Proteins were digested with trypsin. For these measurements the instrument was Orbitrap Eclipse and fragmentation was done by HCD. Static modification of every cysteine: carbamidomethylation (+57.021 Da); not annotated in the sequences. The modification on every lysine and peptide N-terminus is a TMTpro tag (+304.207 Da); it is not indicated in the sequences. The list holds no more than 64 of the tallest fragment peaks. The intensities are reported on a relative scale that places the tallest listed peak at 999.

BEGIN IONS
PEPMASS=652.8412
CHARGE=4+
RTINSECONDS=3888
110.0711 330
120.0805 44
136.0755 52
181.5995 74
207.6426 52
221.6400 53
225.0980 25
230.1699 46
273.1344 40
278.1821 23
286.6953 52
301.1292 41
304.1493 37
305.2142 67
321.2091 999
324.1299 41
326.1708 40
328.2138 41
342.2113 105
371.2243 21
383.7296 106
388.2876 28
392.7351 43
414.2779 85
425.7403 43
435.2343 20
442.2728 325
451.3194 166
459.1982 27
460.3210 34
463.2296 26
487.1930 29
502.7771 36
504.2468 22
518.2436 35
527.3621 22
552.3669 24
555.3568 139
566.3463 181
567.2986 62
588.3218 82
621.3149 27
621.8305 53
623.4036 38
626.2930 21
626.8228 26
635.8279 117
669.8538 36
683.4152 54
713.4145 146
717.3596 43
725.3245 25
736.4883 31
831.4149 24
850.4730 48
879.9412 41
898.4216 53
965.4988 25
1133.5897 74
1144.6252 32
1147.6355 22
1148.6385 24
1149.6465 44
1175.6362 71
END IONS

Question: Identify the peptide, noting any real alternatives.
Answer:
1) HLQTYGEHYPLDHFDK [0.99]

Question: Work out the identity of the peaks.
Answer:
imm H: 110.0711
imm F: 120.0805
imm Y: 136.0755
b1++: 221.6400
internal HY-CO: 273.1344
b2++: 278.1821
internal HY: 301.1292
tag ion: 305.2142
internal GEH: 324.1299
internal PLD: 326.1708
b3++: 342.2113
b4-H2O++: 383.7296
b4++: 392.7351
a1: 414.2779
y4++: 425.7403
b1: 442.2728
y1: 451.3194
internal PLDH: 463.2296
internal YGEH: 487.1930
b6++: 502.7771
a2: 527.3621
b2: 555.3568
y2: 566.3463
b7++: 567.2986
y7++: 588.3218
b8-H2O++: 626.8228
b8++: 635.8279
y8++: 669.8538
b3: 683.4152
y3: 713.4145
b9++: 717.3596
internal PLDHFD: 725.3245
y11++: 831.4149
y4: 850.4730
b12++: 879.9412
y5: 965.4988
b7: 1133.5897
y7: 1175.6362